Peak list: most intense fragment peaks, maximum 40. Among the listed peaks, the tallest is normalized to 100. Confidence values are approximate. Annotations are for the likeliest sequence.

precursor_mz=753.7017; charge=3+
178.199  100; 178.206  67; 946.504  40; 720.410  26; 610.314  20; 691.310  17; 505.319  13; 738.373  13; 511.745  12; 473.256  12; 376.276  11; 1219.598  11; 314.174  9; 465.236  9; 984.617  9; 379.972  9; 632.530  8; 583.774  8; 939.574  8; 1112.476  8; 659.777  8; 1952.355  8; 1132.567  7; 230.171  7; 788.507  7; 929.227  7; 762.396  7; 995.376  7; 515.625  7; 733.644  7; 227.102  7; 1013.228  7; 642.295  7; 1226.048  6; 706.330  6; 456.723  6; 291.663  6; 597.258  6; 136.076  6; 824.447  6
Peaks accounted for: 946.504 -> y6 | 720.410 -> y4 | 610.314 -> b3 | 505.319 -> y2 | 738.373 -> b4 | 511.745 -> b7-H2O++ | 473.256 -> b2 | 376.276 -> y1 | 1219.598 -> y9 | 583.774 -> b9-H2O++ | 1132.567 -> y8 | 230.171 -> tag ion | 456.723 -> b6++
Candidate: [TMT6plex]-QDHQSSQSGEPESQEK[TMT6plex]
Probability: 0.99
Modifications: a TMT 6/10/11-plex tag on the N-terminus and a TMT 6/10/11-plex tag on K16
Calculated mass: 2258.0817 Da
Error: +0.7 ppm
Cleavages seen: 10 of 15
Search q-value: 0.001
Protein: Pre-mRNA-splicing factor 38B (Prpf38b, Q80SY5)
Protein positions: 518-533
Protein's organism: Mus musculus
Precursor neutral mass: 2258.083 Da

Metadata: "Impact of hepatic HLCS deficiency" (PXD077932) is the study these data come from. The origin of the sample is Mus musculus. The sample: run type: fraction series; material: liver; genotype: Hlcs floxed; time: 24 h fasted; tmt mix: eGFP-injected control and iCre-injected Hlcs liver knockout; fraction: 13. Proteins were digested with trypsin. Peptides were fragmented with HCD and the spectra were recorded on Orbitrap Fusion Lumos.